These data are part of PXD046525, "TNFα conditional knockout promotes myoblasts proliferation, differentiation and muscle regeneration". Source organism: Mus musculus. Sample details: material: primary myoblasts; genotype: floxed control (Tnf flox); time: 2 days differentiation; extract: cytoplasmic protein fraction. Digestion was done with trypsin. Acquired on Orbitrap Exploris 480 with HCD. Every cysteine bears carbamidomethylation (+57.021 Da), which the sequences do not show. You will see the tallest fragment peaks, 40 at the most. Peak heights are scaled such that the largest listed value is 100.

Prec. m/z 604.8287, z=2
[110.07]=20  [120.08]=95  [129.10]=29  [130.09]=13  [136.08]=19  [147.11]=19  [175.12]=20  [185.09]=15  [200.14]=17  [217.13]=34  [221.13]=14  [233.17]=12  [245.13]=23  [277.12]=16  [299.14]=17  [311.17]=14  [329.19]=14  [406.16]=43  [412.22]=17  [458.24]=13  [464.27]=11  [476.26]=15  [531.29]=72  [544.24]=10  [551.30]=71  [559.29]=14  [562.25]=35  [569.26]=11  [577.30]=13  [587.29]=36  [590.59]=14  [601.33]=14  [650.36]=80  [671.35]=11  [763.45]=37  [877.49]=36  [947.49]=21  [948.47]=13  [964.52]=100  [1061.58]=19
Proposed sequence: FPSNLVSAAFR
Confidence: 0.99
Modifications: none
Monoisotopic mass: 1207.6350 Da
Matched intensity: 62%
Bond coverage: 8 of 10
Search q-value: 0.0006
Observed mass: 1207.643 Da
Residues whose order the peaks leave open: A8-F10
Labelled peaks: 175.12 y1; 464.27 y4; 551.30 y5; 650.36 y6; 763.45 y7; 877.49 y8; 964.52 y9; 1061.58 y10; 531.29 y10++; 245.13 b2; 559.29 b5; 947.49 y9-NH3; 217.13 a2; 185.09 internal-PS; 299.14 internal-PSN; 412.22 internal-PSNL; 120.08 immonium F